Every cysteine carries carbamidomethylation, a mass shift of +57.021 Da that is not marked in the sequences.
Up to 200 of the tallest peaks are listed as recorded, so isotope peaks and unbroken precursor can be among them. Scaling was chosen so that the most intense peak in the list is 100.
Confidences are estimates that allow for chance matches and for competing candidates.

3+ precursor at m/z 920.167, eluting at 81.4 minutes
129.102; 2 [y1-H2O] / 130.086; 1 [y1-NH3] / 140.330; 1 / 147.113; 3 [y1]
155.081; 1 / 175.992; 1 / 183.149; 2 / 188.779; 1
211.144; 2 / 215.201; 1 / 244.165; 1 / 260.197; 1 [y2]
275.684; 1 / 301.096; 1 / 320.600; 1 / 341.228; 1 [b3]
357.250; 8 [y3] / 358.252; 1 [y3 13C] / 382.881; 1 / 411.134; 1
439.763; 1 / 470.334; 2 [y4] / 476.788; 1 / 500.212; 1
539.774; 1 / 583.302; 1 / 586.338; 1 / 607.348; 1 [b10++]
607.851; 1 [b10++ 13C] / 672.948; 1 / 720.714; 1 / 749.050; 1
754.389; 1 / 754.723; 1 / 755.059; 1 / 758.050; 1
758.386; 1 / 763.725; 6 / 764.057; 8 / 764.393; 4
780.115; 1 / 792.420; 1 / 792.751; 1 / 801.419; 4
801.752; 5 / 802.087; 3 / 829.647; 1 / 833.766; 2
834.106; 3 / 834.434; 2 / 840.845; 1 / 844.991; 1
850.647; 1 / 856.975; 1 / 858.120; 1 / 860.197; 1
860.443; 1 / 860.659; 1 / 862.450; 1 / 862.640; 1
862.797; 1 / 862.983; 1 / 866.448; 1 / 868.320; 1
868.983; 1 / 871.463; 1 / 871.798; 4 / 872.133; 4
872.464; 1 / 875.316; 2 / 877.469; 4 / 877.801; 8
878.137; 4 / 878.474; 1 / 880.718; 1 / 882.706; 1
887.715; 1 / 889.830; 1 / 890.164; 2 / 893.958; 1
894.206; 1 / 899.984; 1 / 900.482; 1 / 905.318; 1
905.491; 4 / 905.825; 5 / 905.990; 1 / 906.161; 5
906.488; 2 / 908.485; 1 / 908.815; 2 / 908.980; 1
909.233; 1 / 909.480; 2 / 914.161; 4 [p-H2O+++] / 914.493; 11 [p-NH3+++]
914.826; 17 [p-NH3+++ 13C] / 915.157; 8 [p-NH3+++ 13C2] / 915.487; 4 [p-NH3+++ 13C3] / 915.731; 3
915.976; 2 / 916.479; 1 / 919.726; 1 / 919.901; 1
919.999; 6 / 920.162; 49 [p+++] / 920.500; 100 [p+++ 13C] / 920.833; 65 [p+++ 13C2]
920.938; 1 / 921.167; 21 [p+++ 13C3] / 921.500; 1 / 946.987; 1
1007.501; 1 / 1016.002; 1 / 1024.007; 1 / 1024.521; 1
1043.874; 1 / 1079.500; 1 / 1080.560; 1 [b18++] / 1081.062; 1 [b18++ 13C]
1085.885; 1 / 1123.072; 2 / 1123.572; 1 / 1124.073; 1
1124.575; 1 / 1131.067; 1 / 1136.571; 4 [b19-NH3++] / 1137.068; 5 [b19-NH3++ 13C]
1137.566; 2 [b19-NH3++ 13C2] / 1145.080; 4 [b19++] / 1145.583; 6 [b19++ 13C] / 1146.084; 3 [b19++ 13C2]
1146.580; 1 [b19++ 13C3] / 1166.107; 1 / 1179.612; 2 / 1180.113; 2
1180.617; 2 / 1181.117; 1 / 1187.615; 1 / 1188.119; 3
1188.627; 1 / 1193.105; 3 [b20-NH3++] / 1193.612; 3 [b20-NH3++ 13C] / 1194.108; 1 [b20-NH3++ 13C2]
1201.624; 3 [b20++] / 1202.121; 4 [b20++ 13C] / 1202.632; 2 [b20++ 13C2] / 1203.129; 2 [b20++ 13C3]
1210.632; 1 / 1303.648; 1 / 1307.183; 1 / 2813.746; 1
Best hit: AIRFQSTPRRELPCYGNLELPLK
How sure: 90%
Mods: only the fixed ones | Elemental formula: C123H200N36O34S | Backbone bonds with an ion: 7 of 22 | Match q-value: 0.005 | Source protein: Uncharacterized protein LOC113496134 (LOC113496134, A0A7E5VRY9) | Organism: Trichoplusia ni | Precursor neutral mass: 2757.479 Da

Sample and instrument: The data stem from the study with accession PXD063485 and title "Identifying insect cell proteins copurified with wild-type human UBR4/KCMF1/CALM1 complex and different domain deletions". Sample from Trichoplusia ni. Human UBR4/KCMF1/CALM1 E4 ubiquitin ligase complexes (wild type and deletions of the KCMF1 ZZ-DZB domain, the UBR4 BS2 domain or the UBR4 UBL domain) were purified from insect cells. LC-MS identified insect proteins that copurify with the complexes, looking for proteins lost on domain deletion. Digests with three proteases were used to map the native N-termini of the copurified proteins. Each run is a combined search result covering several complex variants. Sample conditions: strain: High Five cells; material: purified recombinant human UBR4/KCMF1/CALM1 complex with copurified insect proteins; extract: HisTrap affinity and size-exclusion purification. Cleaved with trypsin. Acquisition details: instrument Orbitrap Exploris 480, fragmentation HCD.